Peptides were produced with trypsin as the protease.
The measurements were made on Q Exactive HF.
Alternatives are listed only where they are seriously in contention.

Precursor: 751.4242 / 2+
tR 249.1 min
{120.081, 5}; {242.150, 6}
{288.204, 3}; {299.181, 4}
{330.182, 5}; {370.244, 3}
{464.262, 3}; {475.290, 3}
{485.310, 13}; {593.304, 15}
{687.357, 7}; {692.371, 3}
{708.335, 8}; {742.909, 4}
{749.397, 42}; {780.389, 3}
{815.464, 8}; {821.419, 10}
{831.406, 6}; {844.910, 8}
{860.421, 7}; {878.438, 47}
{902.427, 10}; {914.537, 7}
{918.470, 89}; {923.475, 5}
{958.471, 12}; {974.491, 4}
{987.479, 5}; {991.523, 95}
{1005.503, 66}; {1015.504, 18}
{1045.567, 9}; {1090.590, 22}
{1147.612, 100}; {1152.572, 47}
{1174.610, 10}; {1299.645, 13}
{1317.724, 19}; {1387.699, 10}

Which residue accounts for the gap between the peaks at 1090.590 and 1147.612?
The distance between the peaks is 57.022, which fits the residue mass of glycine (G), 57.021.

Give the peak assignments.
y10 1147.61, y8 991.52, y7 878.44, y6 749.40, y9 1090.59, y12 1317.72, y7-H2O 860.42, b3 242.15, imm. F 120.08, y8-NH3 974.49, p-NH3²⁺ 742.91, y5 692.37, y2 288.20

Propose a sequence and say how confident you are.
1. LAGLGVLEGFQELR - very high
Apparently also in the isolation window: LSFFSPLDEAAFR, charge 2, m/z 750.38; its peaks: y4 464.26, y5 593.30, y6 708.34, y7 821.42, y8 918.47, y9 1005.50, y10 1152.57, y11 1299.65